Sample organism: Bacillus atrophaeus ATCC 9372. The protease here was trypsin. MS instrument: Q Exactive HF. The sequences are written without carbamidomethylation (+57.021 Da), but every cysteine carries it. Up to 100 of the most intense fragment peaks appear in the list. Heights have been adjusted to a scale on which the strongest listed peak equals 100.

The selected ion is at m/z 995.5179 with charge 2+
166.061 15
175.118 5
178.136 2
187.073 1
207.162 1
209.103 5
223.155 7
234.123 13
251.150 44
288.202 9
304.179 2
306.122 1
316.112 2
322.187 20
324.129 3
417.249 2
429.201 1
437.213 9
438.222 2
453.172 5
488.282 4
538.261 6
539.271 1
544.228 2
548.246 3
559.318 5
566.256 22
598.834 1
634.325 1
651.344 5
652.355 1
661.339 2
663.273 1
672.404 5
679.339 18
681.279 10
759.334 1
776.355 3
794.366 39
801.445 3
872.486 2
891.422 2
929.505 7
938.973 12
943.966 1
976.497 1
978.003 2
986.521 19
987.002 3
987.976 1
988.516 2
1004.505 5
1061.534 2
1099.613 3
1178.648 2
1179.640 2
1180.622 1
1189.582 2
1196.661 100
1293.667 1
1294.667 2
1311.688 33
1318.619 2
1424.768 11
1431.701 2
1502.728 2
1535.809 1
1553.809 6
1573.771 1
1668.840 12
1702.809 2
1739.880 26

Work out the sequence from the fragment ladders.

Precursor m/z 995.5179, charge 2+, neutral mass 1989.021 Da.

y series, read from the C-terminus, starting from water plus a proton (19.018):
y1 175.118: +156.100 = R
y2 288.202: +113.084 = L/I
y3 417.249: +129.047 = E
y4 488.282: +71.033 = A
y5 559.318: +71.036 = A
y6 672.404: +113.086 = L/I
y7 801.445: +129.041 = E
y8 872.486: +71.041 = A
y9 929.505: +57.019 = G
y10 986.521: +57.016 = G
y11 1099.613: +113.092 = L/I
y12 1196.661: +97.048 = P
y13 1311.688: +115.027 = D
y14 1424.768: +113.080 = L/I
y15 1553.809: +129.041 = E
y16 1668.840: +115.031 = D
y17 1739.880: +71.040 = A
Delta mass, final y ion to intact peptide (MH+): 250.15 = a gap, perhaps H + L/I

We read the b series from the N-terminus, starting from a proton (1.007):
b2 251.150: +250.143 = a gap, perhaps H + L/I
b3 322.187: +71.037 = A
b4 437.213: +115.026 = D
b5 566.256: +129.043 = E
b6 679.339: +113.083 = L/I
b7 794.366: +115.027 = D
b8 891.422: +97.056 = P
b9 1004.505: +113.083 = L/I
b10 1061.534: +57.029 = G
b(n) 1189.582: +128.048 = a gap, perhaps Q, or A + G
b(n) 1318.619: +129.037 = E
b(n) 1431.701: +113.082 = L/I
b(n) 1573.771: +142.070 = possibly A + A
b(n) 1702.809: +129.038 = E
Mass difference, last b ion to MH+ minus H2O: 269.21 = a gap, left open

Result: [250.143]ADELDPLGGAELAAELR, incomplete where a mass is shown. Read L as L or I.

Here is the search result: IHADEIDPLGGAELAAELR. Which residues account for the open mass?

250.143 = IH (calculated 250.143)
Calculated mass 1989.017 Da; observed 1989.021 Da.

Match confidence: 0.99
Peak identities: 175.12 [y1] | 187.07 [internal AD] | 209.10 [internal HA] | 223.16 [a2] | 251.15 [b2] | 288.20 [y2] | 304.18 [b3-H2O] | 316.11 [internal ADE] | 322.19 [b3] | 324.13 [internal HAD] | 417.25 [y3] | 437.21 [b4] | 453.17 [internal HADE] | 488.28 [y4] | 538.26 [a5] | 548.25 [b5-H2O] | 559.32 [y5] | 566.26 [b5] | 598.83 [y12++] | 651.34 [a6] | 672.40 [y6] | 679.34 [b6] | 776.36 [b7-H2O] | 794.37 [b7] | 801.45 [y7] | 872.49 [y8] | 891.42 [b8] | 929.51 [y9] | 938.97 [y18++] | 986.52 [y10] | 987.00 [precursor-NH3++] | 1004.51 [b9] | 1061.53 [b10] | 1099.61 [y11] | 1178.65 [y12-H2O] | 1179.64 [y12-NH3] | 1189.58 [b12] | 1196.66 [y12] | 1293.67 [y13-H2O] | 1294.67 [y13-NH3] | 1311.69 [y13] | 1318.62 [b13] | 1424.77 [y14] | 1431.70 [b14] | 1535.81 [y15-H2O] | 1553.81 [y15] | 1573.77 [b16] | 1668.84 [y16] | 1702.81 [b17] | 1739.88 [y17]